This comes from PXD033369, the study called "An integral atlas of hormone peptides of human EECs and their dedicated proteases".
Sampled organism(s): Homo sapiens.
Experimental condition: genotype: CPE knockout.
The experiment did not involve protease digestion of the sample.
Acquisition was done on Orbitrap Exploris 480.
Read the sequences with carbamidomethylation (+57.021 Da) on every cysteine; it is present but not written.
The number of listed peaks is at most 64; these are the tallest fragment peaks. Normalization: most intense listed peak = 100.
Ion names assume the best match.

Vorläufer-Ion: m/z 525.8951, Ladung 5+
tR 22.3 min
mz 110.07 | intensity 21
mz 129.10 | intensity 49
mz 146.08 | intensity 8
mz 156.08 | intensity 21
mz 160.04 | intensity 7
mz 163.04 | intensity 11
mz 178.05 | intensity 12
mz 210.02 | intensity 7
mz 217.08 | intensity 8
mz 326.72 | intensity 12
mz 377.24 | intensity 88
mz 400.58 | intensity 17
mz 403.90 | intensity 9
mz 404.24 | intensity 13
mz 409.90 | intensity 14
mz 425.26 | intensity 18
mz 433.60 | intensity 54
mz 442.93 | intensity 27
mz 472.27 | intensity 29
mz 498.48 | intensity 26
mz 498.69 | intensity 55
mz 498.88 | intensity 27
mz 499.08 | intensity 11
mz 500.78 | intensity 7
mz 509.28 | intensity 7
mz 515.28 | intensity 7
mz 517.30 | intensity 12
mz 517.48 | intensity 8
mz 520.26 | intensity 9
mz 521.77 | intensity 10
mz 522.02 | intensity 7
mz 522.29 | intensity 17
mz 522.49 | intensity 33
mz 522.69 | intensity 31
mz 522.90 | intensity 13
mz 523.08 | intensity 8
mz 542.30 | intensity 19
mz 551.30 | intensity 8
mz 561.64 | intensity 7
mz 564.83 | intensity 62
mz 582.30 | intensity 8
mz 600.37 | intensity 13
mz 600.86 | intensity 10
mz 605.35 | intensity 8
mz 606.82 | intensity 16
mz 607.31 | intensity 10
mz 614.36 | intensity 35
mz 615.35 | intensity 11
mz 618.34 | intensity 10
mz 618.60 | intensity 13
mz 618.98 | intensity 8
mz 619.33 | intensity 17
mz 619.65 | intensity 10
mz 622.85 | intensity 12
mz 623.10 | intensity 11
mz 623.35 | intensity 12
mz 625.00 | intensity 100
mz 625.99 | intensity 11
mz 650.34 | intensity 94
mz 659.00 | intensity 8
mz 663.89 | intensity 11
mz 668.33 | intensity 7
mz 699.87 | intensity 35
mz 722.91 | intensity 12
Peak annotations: 156.08 (y1), 425.26 (y3), 326.72 (y5(2+)), 377.24 (y6(2+)), 542.30 (y9(2+)), 606.82 (y10(2+)), 650.34 (y11(2+)), 699.87 (y12(2+)), 561.64 (y15(3+)), 472.27 (b8(2+)), 500.78 (b9(2+)), 564.83 (b10(2+)), 614.36 (b11(2+)), 442.93 (b12(3+)), 625.00 (b17(3+)), 522.29 (parent-18(5+)), 522.49 (parent-17(5+)), 217.08 (internal-SE), 110.07 (immonium H), 522.69 (parent-17(5+) 13C), 522.90 (parent-17(5+) 13C2)
Proposed peptides:
1. TTTRRIVDGKVVSETNDTKVLRH | confident
Modifications: none; Chemical formula: C110H193N37O37; Calculated mass: 2624.4358 Da; Explained intensity: 54%; Bond coverage: 11 of 22; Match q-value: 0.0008; Protein: Keratin, type I cytoskeletal 18 (KRT18, P05783); Protein positions: 408-430; Protein's organism: Homo sapiens; Neutral mass: 2624.439 Da; Order not shown by the fragments: T1-D8, T15-D17, K19-V20, L21-R22